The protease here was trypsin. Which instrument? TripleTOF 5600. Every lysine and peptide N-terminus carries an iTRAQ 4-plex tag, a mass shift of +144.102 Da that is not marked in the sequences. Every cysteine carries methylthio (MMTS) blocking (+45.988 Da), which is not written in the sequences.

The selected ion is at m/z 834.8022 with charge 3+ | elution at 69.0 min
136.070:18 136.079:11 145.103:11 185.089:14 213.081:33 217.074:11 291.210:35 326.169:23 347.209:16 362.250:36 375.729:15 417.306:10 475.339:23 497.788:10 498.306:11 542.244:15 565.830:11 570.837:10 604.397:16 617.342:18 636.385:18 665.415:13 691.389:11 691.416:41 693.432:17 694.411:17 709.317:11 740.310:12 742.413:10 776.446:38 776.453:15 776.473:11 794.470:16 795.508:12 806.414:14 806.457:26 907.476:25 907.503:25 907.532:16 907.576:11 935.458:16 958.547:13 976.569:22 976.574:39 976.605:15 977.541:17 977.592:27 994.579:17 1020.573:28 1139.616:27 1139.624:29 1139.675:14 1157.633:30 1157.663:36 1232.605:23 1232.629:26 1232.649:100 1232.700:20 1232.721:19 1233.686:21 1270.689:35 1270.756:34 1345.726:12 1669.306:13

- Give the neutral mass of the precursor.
  2501.385 Da, the result of (m/z minus 1.00728) times 3.

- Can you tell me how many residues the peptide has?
  It has 18 residues.

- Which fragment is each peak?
  * 291.210 = y1
* 326.169 = internal LPD
* 347.209 = b3++
* 362.250 = y2
* 417.306 = b1
* 475.339 = y3
* 497.788 = b6++
* 542.244 = internal PDLTD
* 665.415 = a3
* 691.416 = y5
* 776.453 = b4-H2O
* 794.470 = b4
* 907.476 = y7
* 907.532 = b5
* 976.569 = b6-H2O
* 977.541 = b6-NH3
* 994.579 = b6
* 1020.573 = y8
* 1139.624 = b7-H2O
* 1157.633 = b7
* 1232.649 = y10
* 1345.726 = y11

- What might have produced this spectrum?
  KFETLSYLPDLTDSELAK
Assignment confidence: almost certain